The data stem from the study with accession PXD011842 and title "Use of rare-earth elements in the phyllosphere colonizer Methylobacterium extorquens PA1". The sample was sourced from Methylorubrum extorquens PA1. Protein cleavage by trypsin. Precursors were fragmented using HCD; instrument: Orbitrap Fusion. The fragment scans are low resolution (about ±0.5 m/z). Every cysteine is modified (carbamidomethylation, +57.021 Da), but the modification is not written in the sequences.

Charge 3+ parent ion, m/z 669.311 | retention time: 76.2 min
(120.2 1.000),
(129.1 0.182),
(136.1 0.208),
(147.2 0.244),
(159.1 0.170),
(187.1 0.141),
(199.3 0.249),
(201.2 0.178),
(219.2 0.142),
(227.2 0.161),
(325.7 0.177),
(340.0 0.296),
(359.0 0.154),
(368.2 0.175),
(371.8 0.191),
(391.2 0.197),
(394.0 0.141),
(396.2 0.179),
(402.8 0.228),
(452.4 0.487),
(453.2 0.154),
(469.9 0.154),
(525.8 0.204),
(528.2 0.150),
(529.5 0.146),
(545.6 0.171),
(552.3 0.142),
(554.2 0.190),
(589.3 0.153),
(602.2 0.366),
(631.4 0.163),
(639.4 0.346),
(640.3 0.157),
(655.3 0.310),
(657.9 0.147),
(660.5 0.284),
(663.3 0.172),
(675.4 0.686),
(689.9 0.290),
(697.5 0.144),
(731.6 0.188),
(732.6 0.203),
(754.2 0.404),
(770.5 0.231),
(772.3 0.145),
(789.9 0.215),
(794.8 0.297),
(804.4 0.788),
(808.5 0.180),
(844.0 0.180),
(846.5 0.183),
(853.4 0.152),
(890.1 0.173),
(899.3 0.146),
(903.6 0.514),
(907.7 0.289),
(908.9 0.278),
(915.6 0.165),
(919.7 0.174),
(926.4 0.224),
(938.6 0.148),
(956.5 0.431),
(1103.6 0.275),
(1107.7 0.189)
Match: DSHLGEMEGFVEFHMLK
ID confidence: confident
Mods: none
Matched intensity: 46%
Taxon: Methylorubrum extorquens
What each peak is:
| m/z | ion |
|---|---|
| 147.2 | y1 |
| 391.2 | y3 |
| 675.4 | y5 |
| 804.4 | y6 |
| 402.8 | y6²⁺ |
| 903.6 | y7 |
| 452.4 | y7²⁺ |
| 525.8 | y8²⁺ |
| 1107.7 | y9 |
| 227.2 | b4²⁺ |
| 639.4 | b6 |
| 770.5 | b7 |
| 956.5 | b9 |
| 1103.6 | b10 |
| 552.3 | b10²⁺ |
| 808.5 | b14²⁺ |
| 129.1 | y1-H2O |
| 469.9 | b9-H2O²⁺ |
| 602.2 | b11²⁺ or y15³⁺ |
| 120.2 | F immonium |
| 640.3 | b6 M+1 |